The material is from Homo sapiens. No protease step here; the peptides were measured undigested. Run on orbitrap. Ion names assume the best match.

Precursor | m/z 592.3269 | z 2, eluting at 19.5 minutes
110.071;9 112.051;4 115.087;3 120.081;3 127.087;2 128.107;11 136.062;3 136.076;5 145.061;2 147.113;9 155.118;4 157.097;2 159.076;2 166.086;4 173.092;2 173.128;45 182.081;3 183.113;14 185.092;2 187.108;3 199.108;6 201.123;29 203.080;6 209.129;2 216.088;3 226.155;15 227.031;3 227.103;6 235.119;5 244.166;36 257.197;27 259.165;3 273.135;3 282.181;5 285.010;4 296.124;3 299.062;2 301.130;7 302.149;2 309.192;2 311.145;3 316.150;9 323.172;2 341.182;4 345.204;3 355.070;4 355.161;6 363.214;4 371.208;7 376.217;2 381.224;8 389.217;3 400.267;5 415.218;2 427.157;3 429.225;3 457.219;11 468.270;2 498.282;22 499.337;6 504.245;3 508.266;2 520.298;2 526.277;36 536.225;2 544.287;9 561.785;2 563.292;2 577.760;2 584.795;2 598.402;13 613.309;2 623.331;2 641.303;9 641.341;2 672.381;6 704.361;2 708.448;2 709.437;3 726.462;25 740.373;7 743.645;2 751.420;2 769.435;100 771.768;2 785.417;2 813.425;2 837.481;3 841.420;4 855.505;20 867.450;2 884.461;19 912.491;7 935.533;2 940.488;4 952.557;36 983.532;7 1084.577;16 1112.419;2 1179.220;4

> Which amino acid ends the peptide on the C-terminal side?
It is lysine (K).

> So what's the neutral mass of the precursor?
1182.639 Da, found by subtracting 1.00728 from the m/z and multiplying the difference by 2.

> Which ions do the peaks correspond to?
| m/z | ion |
|---|---|
| 147.113 | y1 +K |
| 244.166 | y2 +P |
| 381.224 | y3 +H |
| 544.287 | y4 +Y |
| 672.381 | y5 +K |
| 769.435 | y6 +P |
| 884.461 | y7 +D |
| 983.532 | y8 +V |
| 1084.577 | y9 +T |
| 201.123 | b2 +VT |
| 415.218 | b4 +VD |
| 940.488 | b8 |
| 226.155 | y2-H2O |
| 363.214 | y3-H2O |
| 526.277 | y4-H2O |
| 183.113 | b2-H2O |
| 282.181 | b3-H2O |
| 785.417 | b7-H2O |
| 173.128 | a2 |
| 912.491 | a8 |
| 235.119 | internal HP |
| 273.135 | internal YH-CO |
| 301.130 | internal YH |
| 316.150 | internal TVD |
| 341.182 | internal DPK |
| 389.217 | internal PKY |
| 429.225 | internal KYH |
| 504.245 | internal DPKY |
| 623.331 | internal PKYHP |
| 110.071 | imm(H) |
| 136.076 | imm(Y) |

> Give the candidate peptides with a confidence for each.
VTVDPKYHPK (confident)

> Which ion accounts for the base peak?
The ion observed at m/z 769.435 is y6. It represents the last 6 residues (PKYHPK), charge 1+.

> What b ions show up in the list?
b2, b4 and b8.

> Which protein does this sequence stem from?
Vigilin (HDLBP, Q00341), residues 1057 to 1066.

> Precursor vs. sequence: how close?
Referenced to the computed m/z of 592.3271, the error is -0.4 ppm.